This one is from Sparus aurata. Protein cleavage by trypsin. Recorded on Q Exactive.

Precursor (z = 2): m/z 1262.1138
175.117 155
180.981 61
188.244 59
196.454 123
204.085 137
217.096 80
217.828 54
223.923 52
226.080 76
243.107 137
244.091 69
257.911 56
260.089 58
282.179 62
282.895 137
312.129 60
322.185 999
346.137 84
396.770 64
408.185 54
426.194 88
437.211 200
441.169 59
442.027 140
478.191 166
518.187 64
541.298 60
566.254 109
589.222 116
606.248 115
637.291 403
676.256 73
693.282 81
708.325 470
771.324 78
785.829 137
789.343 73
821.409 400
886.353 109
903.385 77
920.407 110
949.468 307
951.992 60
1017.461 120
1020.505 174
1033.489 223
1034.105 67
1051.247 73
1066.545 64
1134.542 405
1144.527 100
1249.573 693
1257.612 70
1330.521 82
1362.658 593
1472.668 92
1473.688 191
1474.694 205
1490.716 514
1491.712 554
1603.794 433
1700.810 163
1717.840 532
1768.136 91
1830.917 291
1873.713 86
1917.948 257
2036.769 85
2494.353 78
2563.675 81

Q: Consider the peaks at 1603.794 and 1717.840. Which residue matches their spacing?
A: Gap 114.046: asparagine (N), residue mass 114.043.

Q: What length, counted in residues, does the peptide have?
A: 22 residues long.

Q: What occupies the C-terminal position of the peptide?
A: R, arginine.

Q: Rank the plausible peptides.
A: FSENQSLNLQIDNAQLAAEDFR (prob. 99%)

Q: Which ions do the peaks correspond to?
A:
175.12 → y1
217.10 → b2-H2O
226.08 → internal EN-H2O
243.11 → internal NQ
244.09 → internal EN
322.19 → y2
346.14 → b3-H2O
437.21 → y3
478.19 → b4
566.25 → y4
589.22 → b5-NH3
606.25 → b5
637.29 → y5
676.26 → b6-NH3
693.28 → b6
708.33 → y6
789.34 → b7-NH3
821.41 → y7
903.39 → b8-NH3
920.41 → b8
949.47 → y8
1020.51 → y9
1033.49 → b9
1134.54 → y10
1144.53 → b10-NH3
1249.57 → y11
1257.61 → b11-NH3
1362.66 → y12
1473.69 → y13-NH3
1474.69 → y13-NH3 13C
1490.72 → y13
1491.71 → y13 13C
1603.79 → y14
1700.81 → y15-NH3
1717.84 → y15
1830.92 → y16
1917.95 → y17

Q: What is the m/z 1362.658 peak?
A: It is y12 at m/z 1362.658: the last 12 residues (IDNAQLAAEDFR), charge 1+.